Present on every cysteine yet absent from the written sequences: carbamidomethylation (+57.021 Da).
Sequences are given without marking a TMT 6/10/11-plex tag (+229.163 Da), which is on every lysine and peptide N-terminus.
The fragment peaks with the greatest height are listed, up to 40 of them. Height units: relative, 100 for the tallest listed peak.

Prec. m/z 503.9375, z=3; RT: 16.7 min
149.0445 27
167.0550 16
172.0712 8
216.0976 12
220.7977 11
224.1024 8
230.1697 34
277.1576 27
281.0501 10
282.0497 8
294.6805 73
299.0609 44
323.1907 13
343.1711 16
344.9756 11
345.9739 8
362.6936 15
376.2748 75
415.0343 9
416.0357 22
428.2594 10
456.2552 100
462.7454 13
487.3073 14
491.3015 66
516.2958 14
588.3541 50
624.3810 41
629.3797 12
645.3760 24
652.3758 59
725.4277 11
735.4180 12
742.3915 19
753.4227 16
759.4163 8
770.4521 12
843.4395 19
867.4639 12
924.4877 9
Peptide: AQSLM(+15.99)QDDK
Confidence: 95%
Modifications: oxidation on M5; Calculated monoisotopic mass: 1508.7910 Da; Matched intensity: 21%; Bond coverage: 4 of 8; Protein match: Ancillary SecYEG translocon subunit (DQK91_13370, A0A6P1ZG37); Position in protein: 156-164; Observed mass: 1508.791 Da
Peak annotations: intact tag = 230.17 | y1 = 376.27 | y2 = 491.30 | b3 = 516.30 | b4 = 629.38

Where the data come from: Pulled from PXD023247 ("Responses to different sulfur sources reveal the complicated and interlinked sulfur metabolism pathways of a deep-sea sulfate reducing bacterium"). Species of origin: Oceanidesulfovibrio marinus. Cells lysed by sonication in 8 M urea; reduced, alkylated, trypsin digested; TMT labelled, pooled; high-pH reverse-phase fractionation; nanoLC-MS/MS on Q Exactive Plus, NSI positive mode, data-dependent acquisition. Conditions of this sample: run type: fraction series; strain: CS1; material: cells. The proteins were cleaved with trypsin. These are HCD spectra acquired on Q Exactive Plus.